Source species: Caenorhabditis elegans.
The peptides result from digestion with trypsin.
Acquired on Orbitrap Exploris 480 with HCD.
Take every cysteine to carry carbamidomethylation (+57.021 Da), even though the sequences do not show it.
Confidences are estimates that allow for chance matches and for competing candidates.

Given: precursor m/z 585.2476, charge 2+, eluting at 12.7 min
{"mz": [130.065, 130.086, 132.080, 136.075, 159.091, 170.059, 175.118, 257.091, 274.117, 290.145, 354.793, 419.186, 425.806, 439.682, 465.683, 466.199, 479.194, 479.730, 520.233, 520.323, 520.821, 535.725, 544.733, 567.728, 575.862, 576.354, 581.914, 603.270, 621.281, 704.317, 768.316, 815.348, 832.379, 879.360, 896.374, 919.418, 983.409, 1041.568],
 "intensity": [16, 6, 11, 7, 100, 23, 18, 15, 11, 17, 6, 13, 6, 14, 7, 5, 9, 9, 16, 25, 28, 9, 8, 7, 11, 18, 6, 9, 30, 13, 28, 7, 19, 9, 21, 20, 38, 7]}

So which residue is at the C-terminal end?
It is arginine (R).

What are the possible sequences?
* WSQM[+15.9949]TTEDR	near certain, 99%

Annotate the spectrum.
W immonium 159.091; y8 983.409; y5 621.281; y6 768.316; y7 896.374; y7-CH4SO 832.379; y1 175.118; y2 290.145; y4 520.233; y7-H2O++ 439.682; y3 419.186; y6-CH4SO 704.317; b2 274.117; y5-H2O 603.270

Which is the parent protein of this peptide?
BolA family protein (CELE_T12D8.10, Q69ZI6), residues 80 to 88.

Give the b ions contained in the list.
b2.